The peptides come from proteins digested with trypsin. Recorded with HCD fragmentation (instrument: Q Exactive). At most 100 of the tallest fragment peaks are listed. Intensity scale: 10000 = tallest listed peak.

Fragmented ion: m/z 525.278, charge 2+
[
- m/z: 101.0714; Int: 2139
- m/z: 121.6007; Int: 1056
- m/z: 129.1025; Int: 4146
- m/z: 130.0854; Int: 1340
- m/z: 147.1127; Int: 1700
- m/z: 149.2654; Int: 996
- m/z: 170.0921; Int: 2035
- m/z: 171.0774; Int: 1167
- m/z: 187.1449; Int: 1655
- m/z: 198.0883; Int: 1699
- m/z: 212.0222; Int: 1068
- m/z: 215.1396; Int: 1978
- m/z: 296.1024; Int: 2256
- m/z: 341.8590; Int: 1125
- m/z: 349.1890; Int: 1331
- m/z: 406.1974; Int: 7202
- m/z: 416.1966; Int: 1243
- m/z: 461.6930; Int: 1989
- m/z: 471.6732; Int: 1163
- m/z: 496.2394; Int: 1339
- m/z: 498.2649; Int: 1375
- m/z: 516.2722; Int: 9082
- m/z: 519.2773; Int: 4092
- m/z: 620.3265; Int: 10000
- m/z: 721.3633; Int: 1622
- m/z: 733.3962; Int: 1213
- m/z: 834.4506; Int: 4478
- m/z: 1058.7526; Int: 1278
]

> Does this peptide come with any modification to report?
No, none.

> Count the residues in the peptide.
Residues: 10.

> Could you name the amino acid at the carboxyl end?
Lysine, i.e. K.

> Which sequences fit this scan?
{"QSTITISGDK": 0.99}

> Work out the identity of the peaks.
620.3265: y6+; 516.2722: p-H2O++; 406.1974: y4+; 834.4506: y8+; 129.1025: y1-H2O+; 519.2773: y5+; 101.0714: a1+; 215.1396: internal-TI; 147.1127: y1+; 198.0883: b2-H2O+; 187.1449: internal-TI-CO; 130.0854: y1-NH3+; 733.3962: y7+

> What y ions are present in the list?
y1, y4, y5, y6, y7 and y8.

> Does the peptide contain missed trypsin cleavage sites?
There are none.